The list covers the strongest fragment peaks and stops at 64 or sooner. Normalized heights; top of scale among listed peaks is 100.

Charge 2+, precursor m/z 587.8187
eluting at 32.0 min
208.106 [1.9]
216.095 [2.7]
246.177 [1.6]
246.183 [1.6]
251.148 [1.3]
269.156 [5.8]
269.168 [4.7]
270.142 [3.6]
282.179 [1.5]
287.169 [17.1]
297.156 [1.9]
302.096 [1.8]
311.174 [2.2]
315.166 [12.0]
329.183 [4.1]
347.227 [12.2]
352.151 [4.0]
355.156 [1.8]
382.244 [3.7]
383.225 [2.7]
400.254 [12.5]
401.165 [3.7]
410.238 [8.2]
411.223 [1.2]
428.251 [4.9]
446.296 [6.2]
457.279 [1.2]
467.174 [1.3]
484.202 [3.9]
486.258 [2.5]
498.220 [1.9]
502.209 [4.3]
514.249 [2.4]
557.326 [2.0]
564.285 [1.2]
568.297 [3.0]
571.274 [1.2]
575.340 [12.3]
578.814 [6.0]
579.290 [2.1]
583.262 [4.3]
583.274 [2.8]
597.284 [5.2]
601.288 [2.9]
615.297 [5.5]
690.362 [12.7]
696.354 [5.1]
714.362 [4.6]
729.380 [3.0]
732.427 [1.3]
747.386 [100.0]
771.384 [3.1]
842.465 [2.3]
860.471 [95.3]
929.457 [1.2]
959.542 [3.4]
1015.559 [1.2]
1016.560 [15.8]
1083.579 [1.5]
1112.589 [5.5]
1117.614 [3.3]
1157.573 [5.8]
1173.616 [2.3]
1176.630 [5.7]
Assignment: GTGVLGDEVTVK
Reliability: 0.99
PTMs: none
Monoisotopic mass: 1173.6241 Da
Backbone bonds with an ion: 10 of 11
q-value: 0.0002
Protein's organism: Caulobacter vibrioides
Cleavage: one end was not made by the enzyme
Residues the ladder does not order: V11-K12
Fragment annotation: 216.095 [b3], 246.183 [y2], 287.169 [a4], 297.156 [b4-H2O], 302.096 [internal-GDE], 315.166 [b4], 347.227 [y3], 400.254 [a5], 401.165 [internal-GDEV], 410.238 [b5-H2O], 428.251 [b5], 446.296 [y4], 557.326 [y5-H2O], 575.340 [y5], 578.814 [precursor-H2O 2+], 690.362 [y6], 729.380 [y7-H2O], 747.386 [y7], 842.465 [y8-H2O], 860.471 [y8], 929.457 [b10], 959.542 [y9], 1016.560 [y10], 1117.614 [y11]

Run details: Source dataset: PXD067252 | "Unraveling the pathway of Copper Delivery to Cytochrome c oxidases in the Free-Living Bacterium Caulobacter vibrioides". The material is from Caulobacter vibrioides NA1000. Experimental condition: strain: NA1000; material: whole cells. The proteins underwent trypsin digestion. The mass spectrometer used for acquisition was timsTOF Pro.